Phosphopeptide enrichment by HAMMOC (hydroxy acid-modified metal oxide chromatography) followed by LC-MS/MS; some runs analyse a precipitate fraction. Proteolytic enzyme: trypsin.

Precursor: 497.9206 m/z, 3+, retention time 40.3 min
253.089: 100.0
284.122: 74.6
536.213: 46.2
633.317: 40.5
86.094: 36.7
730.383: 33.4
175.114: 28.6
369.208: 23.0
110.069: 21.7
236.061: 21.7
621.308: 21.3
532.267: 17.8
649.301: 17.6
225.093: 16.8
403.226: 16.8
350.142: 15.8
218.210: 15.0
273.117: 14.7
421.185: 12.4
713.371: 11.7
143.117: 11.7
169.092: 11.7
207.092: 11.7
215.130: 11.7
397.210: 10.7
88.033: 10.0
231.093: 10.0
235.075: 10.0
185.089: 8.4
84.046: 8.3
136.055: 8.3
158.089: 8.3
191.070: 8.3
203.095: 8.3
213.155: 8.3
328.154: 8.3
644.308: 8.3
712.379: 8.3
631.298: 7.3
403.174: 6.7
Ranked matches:
1. DHPADILPTELDR | 0.99
Modified residues: none; Molecular formula: C64H102N18O23; Precursor mass error: +2.3 ppm; Share of listed intensity explained: 77%; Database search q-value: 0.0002; Measured neutral mass: 1490.740 Da
Peak identities:
175.114,y(1)
403.226,y(3)
532.267,y(4)
633.317,y(5)
730.383,y(6)
253.089,b(2)
350.142,b(3)
421.185,b(4)
536.213,b(5)
649.301,b(6)
158.089,y(1)-NH3
273.117,y(2)-NH3
712.379,y(6)-H2O
713.371,y(6)-NH3
235.075,b(2)-H2O
403.174,b(4)-H2O
631.298,b(6)-H2O
225.093,a(2)
169.092,PA internal
231.093,TE internal
284.122,PAD internal
328.154,PTE internal
397.210,PADI internal
84.046,E-H2O immonium
86.094,L/I immonium
110.069,H immonium